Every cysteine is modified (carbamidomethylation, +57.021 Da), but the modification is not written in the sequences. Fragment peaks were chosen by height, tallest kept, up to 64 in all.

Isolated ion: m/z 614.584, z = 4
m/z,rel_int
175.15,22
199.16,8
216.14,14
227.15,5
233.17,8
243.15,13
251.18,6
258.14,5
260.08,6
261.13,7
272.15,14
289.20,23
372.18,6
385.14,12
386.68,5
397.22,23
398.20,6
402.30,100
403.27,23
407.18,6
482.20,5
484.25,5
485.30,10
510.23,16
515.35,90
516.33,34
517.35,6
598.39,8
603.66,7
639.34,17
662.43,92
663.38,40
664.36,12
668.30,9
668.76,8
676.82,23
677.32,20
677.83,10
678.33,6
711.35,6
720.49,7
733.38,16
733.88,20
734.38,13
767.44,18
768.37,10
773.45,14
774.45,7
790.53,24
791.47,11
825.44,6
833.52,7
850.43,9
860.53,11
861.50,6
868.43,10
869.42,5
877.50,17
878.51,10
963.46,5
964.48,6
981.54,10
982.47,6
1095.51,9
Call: MQHLEQTLNKELISQFLLNR, secure
Molecular formula: C108H179N31O32S | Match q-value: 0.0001 | Protein: Alpha-1-antitrypsin 1-4 (Serpina1d, Q00897) | Residues: 278-297 | Species: Mus musculus | Observed mass: 2454.307 Da
Annotation: 175.15 [y_1+] | 199.16 [b_3++] | 243.15 [b_2-NH3+] | 258.14 [y_4++] | 260.08 [b_2+] | 272.15 [y_2-NH3+] | 289.20 [y_2+] | 397.22 [b_3+] | 398.20 [b_3+ isotope] | 402.30 [y_3+] | 403.27 [y_3+ isotope] | 510.23 [b_4+] | 515.35 [y_4+] | 516.33 [y_4+ isotope] | 639.34 [b_5+] | 662.43 [y_5+] | 663.38 [y_5+ isotope] | 676.82 [b_11++] | 733.88 [b_12++] | 767.44 [b_6+] | 768.37 [b_6+ isotope] | 773.45 [y_6-NH3+] | 774.45 [y_6-NH3+ isotope] | 790.53 [y_6+] | 791.47 [y_6+ isotope] | 833.52 [b_14++] | 850.43 [b_7-H2O+] | 860.53 [y_7-NH3+] | 861.50 [y_7-NH3+ isotope] | 868.43 [b_7+] | 869.42 [b_7+ isotope] | 877.50 [y_7+] | 878.51 [y_7+ isotope] | 963.46 [b_8-H2O+] | 981.54 [b_8+] | 982.47 [b_8+ isotope] | 1095.51 [b_9+]

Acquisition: The biological source of the sample is Mus musculus. The peptides result from digestion with trypsin. The fragment scans are low resolution (about ±0.5 m/z).